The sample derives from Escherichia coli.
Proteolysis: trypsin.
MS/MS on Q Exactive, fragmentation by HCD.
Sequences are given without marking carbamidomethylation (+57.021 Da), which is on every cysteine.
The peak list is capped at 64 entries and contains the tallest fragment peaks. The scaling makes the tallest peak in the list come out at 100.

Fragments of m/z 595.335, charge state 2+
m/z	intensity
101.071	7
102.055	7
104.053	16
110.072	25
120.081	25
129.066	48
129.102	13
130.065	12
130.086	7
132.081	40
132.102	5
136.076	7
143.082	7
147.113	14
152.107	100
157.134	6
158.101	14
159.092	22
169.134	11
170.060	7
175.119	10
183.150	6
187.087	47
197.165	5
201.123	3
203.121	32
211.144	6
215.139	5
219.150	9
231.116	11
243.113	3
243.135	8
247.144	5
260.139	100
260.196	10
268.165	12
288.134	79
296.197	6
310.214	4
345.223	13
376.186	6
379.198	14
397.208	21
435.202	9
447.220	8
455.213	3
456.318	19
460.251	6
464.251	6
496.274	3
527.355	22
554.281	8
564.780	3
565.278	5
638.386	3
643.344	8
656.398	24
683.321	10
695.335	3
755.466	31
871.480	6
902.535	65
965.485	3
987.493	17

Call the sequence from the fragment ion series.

The neutral mass of the precursor (m/z 595.335, 2+) is 1188.655 Da.

Reading the y ions from the C-terminus, with water plus a proton (19.018) as the start:
y1 147.113: +128.095 = K
y2 260.196: +113.083 = L/I
y? 456.318: +196.122 = a gap, perhaps P + V
y? 527.355: +71.037 = A
y? 656.398: +129.043 = E
y? 755.466: +99.068 = V
y? 902.535: +147.069 = F
Last y -> MH+ (whole peptide): 287.13 = a gap, perhaps M + R, or T + W

b ladder as read from the N-terminus, with a proton (1.007) as the base:
b2 288.134: +287.127 = a gap, perhaps M + R, or T + W
b3 435.202: +147.068 = F

That gives [287.127 Da]FVEA[196.122 Da]LK; these steps do not settle the rest. Any L could be I.

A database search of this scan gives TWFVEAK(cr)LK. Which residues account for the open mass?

- TW: calculated 287.127, observed 287.127
- K(cr): calculated 196.121, observed 196.122
Whole peptide: calculated 1188.654 Da, measured 1188.655.

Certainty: firm, 99%
Assigned peaks: 102.055 is immonium E, 120.081 is immonium F, 129.102 is y(1)-H2O, 130.086 is y(1)-NH3, 147.113 is y(1), 159.092 is immonium W, 219.150 is internal FV-CO, 247.144 is internal FV, 260.139 is a(2), 260.196 is y(2), 268.165 is internal AK(cr), 288.134 is b(2), 310.214 is internal K(cr)L, 376.186 is internal FVE, 379.198 is internal EAK(cr)-H2O, 397.208 is internal EAK(cr), 435.202 is b(3), 447.220 is internal FVEA, 456.318 is y(3), 496.274 is internal VEAK(cr), 527.355 is y(4), 638.386 is y(5)-H2O, 656.398 is y(5), 755.466 is y(6), 902.535 is y(7)